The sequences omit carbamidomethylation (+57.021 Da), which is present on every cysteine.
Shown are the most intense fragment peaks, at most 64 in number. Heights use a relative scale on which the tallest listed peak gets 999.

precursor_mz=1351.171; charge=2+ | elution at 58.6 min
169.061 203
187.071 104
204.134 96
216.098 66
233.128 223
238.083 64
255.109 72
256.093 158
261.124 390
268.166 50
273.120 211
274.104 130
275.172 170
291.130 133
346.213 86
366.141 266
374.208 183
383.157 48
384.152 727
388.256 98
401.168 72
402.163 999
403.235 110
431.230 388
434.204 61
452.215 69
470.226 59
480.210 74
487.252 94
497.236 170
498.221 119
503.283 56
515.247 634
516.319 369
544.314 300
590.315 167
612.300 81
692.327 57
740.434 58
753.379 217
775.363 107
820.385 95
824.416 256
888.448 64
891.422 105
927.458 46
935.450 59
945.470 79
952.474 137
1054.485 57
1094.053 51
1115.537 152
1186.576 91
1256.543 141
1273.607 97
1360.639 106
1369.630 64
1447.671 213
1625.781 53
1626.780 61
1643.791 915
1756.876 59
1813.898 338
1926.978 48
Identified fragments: {"y2 +GK": 204.134, "y3 +A": 275.172, "y4 +I": 388.256, "y5 +D": 503.283, "y6 +S": 590.315, "y7 +Y": 753.379, "y8 +A": 824.416, "y9 +Q": 952.474, "y10 +Y": 1115.537, "y11 +A": 1186.576, "y12 +S": 1273.607, "y13 +S": 1360.639, "y14 +S": 1447.671, "y16 +PV": 1643.791, "y17 +L": 1756.876, "y18 +G": 1813.898, "y19 +I": 1926.978, "y21²⁺ +PY": 1094.053, "b2 +[Acetyl]-SG": 187.071, "b3 +S": 274.104, "b4 +Q": 402.163, "b5 +I": 515.247, "b6 +P": 612.300, "b7 +Y": 775.363, "b8 +I": 888.448, "b9 +G": 945.470, "y9-NH3": 935.450, "y16-H2O": 1625.781, "y16-NH3": 1626.780, "b2-H2O": 169.061, "b3-H2O": 256.093, "b4-H2O": 384.152, "b5-H2O": 497.236, "b5-NH3": 498.221, "b9-H2O": 927.458, "a5": 487.252, "internal SQ": 216.098, "internal PY-CO": 233.128, "internal GSQ-H2O": 255.109, "internal PY": 261.124, "internal GLP": 268.166, "internal GSQ": 273.120, "internal IPY": 374.208, "internal PYIG": 431.230, "internal AYQA": 434.204, "internal PYIGL": 544.314}
Putative peptide: [Acetyl]-SGSQIPYIGLPVSSSAYQAYSDIAGK - 0.45 or [Acetyl]-SGSQIPYLGLPVSSSAYQAYSDIAGK - 0.45
I/L variants: identical fragment masses.
Precursor neutral mass: 2700.327 Da

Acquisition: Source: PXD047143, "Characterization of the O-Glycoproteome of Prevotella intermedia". This sample is of Prevotella intermedia ATCC 25611 = DSM 20706 origin. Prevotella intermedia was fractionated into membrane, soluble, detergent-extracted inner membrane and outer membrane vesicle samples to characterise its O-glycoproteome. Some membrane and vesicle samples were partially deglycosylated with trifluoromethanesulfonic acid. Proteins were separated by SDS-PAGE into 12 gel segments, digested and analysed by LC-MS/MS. Recorded for this sample: strain: ATCC 25611. The digestion used trypsin. The spectra were recorded on Orbitrap Fusion Lumos.